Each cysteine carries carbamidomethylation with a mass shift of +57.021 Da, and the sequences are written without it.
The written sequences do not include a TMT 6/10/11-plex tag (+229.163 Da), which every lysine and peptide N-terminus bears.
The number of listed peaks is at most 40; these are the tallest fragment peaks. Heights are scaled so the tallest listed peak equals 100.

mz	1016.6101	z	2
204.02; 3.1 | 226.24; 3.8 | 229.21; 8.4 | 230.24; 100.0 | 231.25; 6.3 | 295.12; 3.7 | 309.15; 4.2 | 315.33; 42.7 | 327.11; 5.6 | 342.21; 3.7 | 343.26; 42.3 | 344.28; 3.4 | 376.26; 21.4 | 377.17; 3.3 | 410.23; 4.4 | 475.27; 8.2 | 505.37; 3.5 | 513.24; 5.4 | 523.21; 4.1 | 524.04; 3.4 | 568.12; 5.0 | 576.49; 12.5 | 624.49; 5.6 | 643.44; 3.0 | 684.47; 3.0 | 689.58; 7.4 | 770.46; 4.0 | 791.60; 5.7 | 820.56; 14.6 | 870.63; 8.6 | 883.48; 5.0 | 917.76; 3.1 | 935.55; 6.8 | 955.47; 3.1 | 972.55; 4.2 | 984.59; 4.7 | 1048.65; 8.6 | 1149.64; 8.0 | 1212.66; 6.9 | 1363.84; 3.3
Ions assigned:
y_1 376.26
y_2 475.27
y_3 576.49
y_4 689.58
y_5 820.56
y_6 935.55
y_7 1048.65
y_8 1149.64
y_10 1363.84
b_1 343.26
b_6 770.46
b_7 883.48
b_8 984.59
b_10 1212.66
y_2-H2O(2+) 229.21
a_1 315.33
y_1 13C 377.17
Ranking: {"IPAGTTLTLDMLTVK": "very strong"}
PTMs: only the fixed ones | Formula: C86[13C]8H164N18[15N]2O26S | Source protein: N-acetylneuraminate-9-phosphate synthase (Nans, Q99J77) | Organism: Mus musculus | Neutral mass: 2031.206 Da

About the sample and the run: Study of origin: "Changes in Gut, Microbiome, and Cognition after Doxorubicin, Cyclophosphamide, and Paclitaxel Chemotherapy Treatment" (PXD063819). Taxonomy: Mus musculus. Digest: trypsin. Spectra were acquired on Orbitrap Eclipse. Fragment tolerance: 0.5 m/z.